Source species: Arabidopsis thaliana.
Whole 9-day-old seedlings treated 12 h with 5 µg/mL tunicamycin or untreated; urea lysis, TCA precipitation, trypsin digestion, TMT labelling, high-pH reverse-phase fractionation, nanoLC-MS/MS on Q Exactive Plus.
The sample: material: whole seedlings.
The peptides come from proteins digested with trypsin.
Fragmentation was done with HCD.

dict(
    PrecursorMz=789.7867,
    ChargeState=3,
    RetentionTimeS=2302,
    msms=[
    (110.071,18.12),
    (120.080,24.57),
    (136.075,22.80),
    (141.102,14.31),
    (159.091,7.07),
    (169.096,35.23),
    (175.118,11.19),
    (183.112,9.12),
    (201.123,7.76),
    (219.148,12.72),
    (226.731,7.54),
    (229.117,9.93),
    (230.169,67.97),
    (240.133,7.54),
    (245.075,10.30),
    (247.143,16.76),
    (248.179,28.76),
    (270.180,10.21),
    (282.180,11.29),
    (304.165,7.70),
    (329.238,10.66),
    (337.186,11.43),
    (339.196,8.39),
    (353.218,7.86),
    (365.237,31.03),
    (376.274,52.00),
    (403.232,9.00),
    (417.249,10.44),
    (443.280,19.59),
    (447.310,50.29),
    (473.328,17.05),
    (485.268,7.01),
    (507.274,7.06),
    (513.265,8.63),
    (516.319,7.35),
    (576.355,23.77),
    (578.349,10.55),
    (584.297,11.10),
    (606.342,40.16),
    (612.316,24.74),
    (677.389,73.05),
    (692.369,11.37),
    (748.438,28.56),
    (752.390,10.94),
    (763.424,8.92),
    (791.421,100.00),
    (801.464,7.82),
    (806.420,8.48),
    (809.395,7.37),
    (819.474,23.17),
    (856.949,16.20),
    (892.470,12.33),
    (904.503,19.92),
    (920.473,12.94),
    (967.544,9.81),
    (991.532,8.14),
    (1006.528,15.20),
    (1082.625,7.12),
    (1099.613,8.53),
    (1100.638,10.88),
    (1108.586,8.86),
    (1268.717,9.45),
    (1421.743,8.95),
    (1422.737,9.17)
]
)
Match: VFVGLPTTGGVAPAPAIAATEAK(tmt)
Confidence: high
Chemical formula: C106[13C]4H180N25[15N]O31 | Bond coverage: 11 of 22 | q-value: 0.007 | Taxon: Arabidopsis thaliana | Stretches of unproven order: V1-F2, V3-G4, P6-A12, P13-A14, P15-I17
Labelled peaks:
y1: 376.274
y2: 447.310
y3: 576.355
y4: 677.389
y4²⁺: 339.196
y5: 748.438
y6: 819.474
y9: 1100.638
y11: 1268.717
b2: 247.143
b4: 403.232
b5: 516.319
b12: 1099.613
y6-H2O: 801.464
y9-H2O: 1082.625
a2: 219.148
internal APA: 240.133
internal VGL: 270.180
internal PAI: 282.180
internal FVG: 304.165
internal APAP: 337.186
internal APAI: 353.218
internal FVGL: 417.249
internal PTTGGV: 513.265
Imm-F: 120.080
whole tag: 230.169